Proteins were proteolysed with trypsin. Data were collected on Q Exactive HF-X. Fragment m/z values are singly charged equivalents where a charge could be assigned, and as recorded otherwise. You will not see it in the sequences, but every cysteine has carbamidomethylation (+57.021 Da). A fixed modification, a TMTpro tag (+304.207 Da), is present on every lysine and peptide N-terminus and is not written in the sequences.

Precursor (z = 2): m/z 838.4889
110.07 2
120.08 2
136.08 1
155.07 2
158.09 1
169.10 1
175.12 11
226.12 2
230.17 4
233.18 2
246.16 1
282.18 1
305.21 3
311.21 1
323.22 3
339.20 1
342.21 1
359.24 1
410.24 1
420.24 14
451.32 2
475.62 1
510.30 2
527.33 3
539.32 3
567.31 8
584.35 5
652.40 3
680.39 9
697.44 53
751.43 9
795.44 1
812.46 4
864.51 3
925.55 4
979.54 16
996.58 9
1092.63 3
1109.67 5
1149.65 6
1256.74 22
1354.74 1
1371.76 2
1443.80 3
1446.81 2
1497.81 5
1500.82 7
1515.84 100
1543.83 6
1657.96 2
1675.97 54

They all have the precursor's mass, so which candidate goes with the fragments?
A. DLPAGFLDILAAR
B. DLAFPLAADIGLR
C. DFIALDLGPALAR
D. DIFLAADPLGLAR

DFIALDLGPALAR, candidate C. Matched b and y ions stand at 4 for A, 5 for B, 19 for C and 9 for D.

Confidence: near certain, 99%
What each peak is: {"y1": 175.12, "y2": 246.16, "y3": 359.24, "y5": 527.33, "y6": 584.35, "y7": 697.44, "y8": 812.46, "y9": 925.55, "y10": 996.58, "y11": 1109.67, "y12": 1256.74, "b1": 420.24, "b2": 567.31, "b3": 680.39, "b4": 751.43, "b5": 864.51, "b6": 979.54, "b7": 1092.63, "b8": 1149.65, "y1-NH3": 158.09, "y3-NH3": 342.21, "y5-NH3": 510.30, "y8-NH3": 795.44, "a2": 539.32, "a3": 652.40, "precursor": 1675.97, "PA internal": 169.10, "GPA internal": 226.12, "PAL internal": 282.18, "LGPA internal": 339.20, "immonium F": 120.08, "intact tag": 305.21}